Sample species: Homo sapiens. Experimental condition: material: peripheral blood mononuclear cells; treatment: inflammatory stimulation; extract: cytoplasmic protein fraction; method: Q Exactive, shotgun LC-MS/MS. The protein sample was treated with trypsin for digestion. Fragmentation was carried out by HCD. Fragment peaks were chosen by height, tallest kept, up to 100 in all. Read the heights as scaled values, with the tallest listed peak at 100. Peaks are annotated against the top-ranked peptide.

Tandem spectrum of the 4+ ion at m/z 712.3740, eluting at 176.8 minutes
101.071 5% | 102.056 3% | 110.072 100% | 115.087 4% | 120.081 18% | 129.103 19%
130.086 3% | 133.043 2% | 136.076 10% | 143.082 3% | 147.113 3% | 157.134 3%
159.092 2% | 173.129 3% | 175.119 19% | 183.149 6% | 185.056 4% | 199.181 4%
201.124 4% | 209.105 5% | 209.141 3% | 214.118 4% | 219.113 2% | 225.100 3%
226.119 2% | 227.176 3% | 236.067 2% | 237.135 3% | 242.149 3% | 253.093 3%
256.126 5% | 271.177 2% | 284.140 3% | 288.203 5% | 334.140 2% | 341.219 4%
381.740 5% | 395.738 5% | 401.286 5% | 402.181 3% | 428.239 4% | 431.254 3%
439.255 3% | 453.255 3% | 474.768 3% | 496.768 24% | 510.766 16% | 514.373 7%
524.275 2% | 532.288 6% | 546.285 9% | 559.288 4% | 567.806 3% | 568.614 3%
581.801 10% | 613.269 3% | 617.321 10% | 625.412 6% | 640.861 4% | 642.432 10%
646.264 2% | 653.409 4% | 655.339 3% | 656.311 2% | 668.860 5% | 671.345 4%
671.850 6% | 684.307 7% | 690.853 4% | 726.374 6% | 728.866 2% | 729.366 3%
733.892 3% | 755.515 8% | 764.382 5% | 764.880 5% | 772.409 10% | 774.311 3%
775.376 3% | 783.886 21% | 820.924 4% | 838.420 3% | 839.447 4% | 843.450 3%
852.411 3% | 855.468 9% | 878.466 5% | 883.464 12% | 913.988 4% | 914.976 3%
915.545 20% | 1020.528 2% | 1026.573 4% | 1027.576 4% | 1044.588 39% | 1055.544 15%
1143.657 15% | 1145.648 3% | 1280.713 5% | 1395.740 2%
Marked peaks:
ion	m/z
Imm-Q	101.071
Imm-E	102.056
Imm-H	110.072
AA-CO internal	115.087
Imm-F	120.081
Imm-C(cam)	133.043
AA internal	143.082
y1	175.119
LL-CO internal	199.181
HA internal	209.105
HV-CO internal	209.141
AAA internal	214.118
AF internal	219.113
DH-CO internal	225.100
LL internal	227.176
HV internal	237.135
LQ internal	242.149
DH internal	253.093
y2-NH3	271.177
y2	288.203
FAD internal	334.140
y3	401.286
C[+57.0215]LQ internal	402.181
b9^2	510.766
y4	514.373
b10^2	546.285
b16^3	568.614
b11^2	581.801
b12^2	617.321
y10^2	640.861
y5	642.432
y17^3	655.339
b13^2	690.853
b14^2	726.374
y12^2	733.892
y6	755.515
b15-NH3^2	775.376
b15^2	783.886
b16^2	852.411
a8	855.468
y15^2	878.466
b8	883.464
y16^2	913.988
y7	915.545
b9	1020.528
y8-H2O	1026.573
y8-H2O iso1	1027.576
y8	1044.588
y9	1143.657
y10	1280.713
y11	1395.740
Leading candidate: DDKGRTPLHAAAFADHVEC[+57.0215]LQLLLR
How sure: 0.99
Chemical formula: C124H200N38O37S
Monoisotopic mass: 2845.4657 Da
From protein: Serine/threonine-protein phosphatase 6 regulatory ankyrin repeat subunit B (ANKRD44, Q8N8A2)
Protein positions: 836-860
Taxon: Homo sapiens
Neutral mass: 2845.467 Da
Stretches of unproven order: D1-L8